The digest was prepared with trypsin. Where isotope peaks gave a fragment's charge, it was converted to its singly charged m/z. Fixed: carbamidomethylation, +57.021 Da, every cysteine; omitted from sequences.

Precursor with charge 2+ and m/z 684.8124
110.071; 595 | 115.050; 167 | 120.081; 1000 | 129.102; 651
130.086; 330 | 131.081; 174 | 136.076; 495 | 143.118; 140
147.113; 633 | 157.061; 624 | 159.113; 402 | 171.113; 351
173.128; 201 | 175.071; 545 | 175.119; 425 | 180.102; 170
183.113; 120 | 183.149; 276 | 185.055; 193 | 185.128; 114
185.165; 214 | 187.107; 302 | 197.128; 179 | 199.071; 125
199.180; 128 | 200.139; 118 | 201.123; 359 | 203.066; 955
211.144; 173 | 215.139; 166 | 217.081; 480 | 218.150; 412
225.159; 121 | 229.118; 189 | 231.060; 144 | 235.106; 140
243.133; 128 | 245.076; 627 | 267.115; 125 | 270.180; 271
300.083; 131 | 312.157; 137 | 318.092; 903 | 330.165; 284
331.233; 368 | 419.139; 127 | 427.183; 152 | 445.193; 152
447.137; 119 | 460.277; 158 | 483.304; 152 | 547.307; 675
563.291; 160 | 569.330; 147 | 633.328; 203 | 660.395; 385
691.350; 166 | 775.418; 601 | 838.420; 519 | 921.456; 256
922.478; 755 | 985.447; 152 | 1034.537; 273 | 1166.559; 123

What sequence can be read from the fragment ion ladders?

A precursor at m/z 684.8124 with charge 2+ means a neutral mass of 1367.610 Da.

y series, C-terminal residue first, counted from water plus a proton (19.018):
y1 147.113: +128.095 = K
y2 218.150: +71.037 = A
y3 331.233: +113.083 = L/I
y4 460.277: +129.044 = E
y5 547.307: +87.030 = S
y6 660.395: +113.088 = L/I
y7 775.418: +115.023 = D
y8 922.478: +147.060 = F
y10 1166.559: +244.081 = a gap (could be D + E, or M(+15.99) + P, in either order)
Last y ion to MH+: 202.06 = a gap (could be A + M, or D + S, in either order)

b ladder, read from the N-terminal end, beginning with a proton (1.007):
b2 203.066: +202.059 = a gap (could be A + M, or D + S, in either order)
b3 318.092: +115.026 = D
b4 447.137: +129.045 = E

These singly charged ions give only part of the sequence: [202.059 Da]DEFDLSELAK. Each L may be isoleucine.

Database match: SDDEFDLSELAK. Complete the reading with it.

202.059 = SD (calculated 202.059)
The peptide's calculated mass is 1367.609 Da.

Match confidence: near certain
Peak labels: 120.081 = imm. F; 129.102 = y1-H2O; 130.086 = y1-NH3; 147.113 = y1; 175.071 = a2; 185.055 = b2-H2O; 185.128 = LA internal; 199.071 = SE-H2O internal; 200.139 = y2-H2O; 201.123 = y2-NH3; 203.066 = b2; 215.139 = EL-CO internal; 217.081 = SE internal; 218.150 = y2; 229.118 = DL internal; 231.060 = DD internal; 243.133 = EL internal; 245.076 = DE internal; 300.083 = b3-H2O; 312.157 = LSE-H2O internal; 318.092 = b3; 330.165 = LSE internal; 331.233 = y3; 419.139 = a4; 445.193 = DLSE internal; 447.137 = b4; 460.277 = y4; 547.307 = y5; 660.395 = y6; 775.418 = y7; 922.478 = y8; 1166.559 = y10